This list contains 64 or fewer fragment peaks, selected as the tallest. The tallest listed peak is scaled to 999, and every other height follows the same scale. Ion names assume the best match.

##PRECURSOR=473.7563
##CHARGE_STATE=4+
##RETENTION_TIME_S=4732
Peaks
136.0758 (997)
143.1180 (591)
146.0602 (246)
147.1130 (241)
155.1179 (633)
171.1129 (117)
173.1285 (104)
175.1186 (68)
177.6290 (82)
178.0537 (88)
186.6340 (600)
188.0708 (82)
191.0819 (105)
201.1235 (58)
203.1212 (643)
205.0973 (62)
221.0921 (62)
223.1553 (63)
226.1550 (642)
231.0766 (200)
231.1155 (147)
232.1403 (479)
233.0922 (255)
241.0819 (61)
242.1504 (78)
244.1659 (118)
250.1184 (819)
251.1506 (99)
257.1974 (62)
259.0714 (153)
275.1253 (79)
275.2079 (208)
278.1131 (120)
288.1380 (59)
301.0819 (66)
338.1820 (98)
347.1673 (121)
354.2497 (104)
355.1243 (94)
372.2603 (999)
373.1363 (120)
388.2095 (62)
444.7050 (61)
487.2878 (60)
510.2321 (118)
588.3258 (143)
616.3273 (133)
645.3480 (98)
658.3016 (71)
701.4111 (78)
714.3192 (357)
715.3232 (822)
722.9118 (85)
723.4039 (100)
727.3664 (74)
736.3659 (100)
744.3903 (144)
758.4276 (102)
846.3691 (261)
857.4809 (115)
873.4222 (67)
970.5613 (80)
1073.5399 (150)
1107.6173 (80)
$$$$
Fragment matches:
mz,ion
372.2603,y3
136.0758,immonium Y
250.1184,a2
186.6340,y3(2+)
147.1130,y1
275.2079,y2
744.3903,y6
616.3273,y5
373.1363,int QED
278.1131,b2
857.4809,y7
354.2497,y3-18
338.1820,int SLH
355.1243,int QED-18
1107.6173,y9
970.5613,y8
727.3664,y6-17
388.2095,int LHH
257.1974,y2-18
487.2878,y4
Top candidate: NYGLSLHHIIQEDPKK (confident, 99%)
PTMs: none
Monoisotopic mass: 1890.9952 Da
Precursor error: +0.5 ppm
Bond coverage: 10 of 15
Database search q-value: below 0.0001
Protein: [acyl-carrier-protein] S-malonyltransferase (LtaPh_3535100, A0A640KTC9)
Residues: 41-56
Protein's organism: Leishmania tarentolae

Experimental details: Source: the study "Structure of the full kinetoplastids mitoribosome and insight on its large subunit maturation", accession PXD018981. Species in the dataset: Leishmania tarentolae and Trypanosoma cruzi cruzi. Enzyme used for proteolysis: trypsin. Fragmentation: HCD; instrument: Q Exactive.